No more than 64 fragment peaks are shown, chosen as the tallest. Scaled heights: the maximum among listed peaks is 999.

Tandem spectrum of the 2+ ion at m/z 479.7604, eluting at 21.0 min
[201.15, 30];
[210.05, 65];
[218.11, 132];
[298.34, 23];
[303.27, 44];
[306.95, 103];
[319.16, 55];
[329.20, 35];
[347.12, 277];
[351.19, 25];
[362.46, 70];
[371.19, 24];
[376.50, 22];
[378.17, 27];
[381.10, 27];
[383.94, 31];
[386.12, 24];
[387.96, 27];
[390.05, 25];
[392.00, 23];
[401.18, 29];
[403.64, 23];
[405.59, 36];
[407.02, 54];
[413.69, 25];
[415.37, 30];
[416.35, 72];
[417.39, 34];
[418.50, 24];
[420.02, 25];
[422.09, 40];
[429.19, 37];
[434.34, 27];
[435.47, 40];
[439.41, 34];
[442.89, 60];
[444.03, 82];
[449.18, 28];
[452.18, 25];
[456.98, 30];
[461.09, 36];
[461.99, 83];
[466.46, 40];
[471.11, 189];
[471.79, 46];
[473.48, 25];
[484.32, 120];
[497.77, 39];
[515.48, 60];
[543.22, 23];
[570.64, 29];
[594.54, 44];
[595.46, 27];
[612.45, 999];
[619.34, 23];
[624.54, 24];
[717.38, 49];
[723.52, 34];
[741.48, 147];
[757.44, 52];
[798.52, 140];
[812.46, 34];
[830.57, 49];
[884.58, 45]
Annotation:
  612.45 y5
  347.12 b3
  471.11 precursor-H2O++
  741.48 y6
  798.52 y7
  218.11 b2
  306.95 y5++
  416.35 y3
  515.48 y4
  319.16 a3
  303.27 y2
  329.20 b3-H2O
  812.46 b7
  723.52 y6-H2O
  543.22 b5
Candidate: C(cam)GEPVIRK (0.99)
Modifications: carbamidomethylation on C1
Chemical formula: C40H71N13O12S
Theoretical neutral mass: 957.5066 Da
Precursor error: -0.4 ppm
Bond coverage: 7 of 7
Measured neutral mass: 957.506 Da
Residues the ladder does not order: none

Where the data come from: Sample conditions: run type: fraction series; organism: Candidatus Nanohaloarchaeum antarcticus with Halorubrum lacusprofundi (enrichment co-culture); material: cells (whole cell protein extract); extract: SDS-PAGE gel slice, in-gel trypsin digest; fraction: gel slice 175-315 kDa. Proteolysis was carried out with trypsin. The experiment used Orbitrap Fusion Lumos as its mass spectrometer. MS2 resolution: low (0.5 m/z tolerance).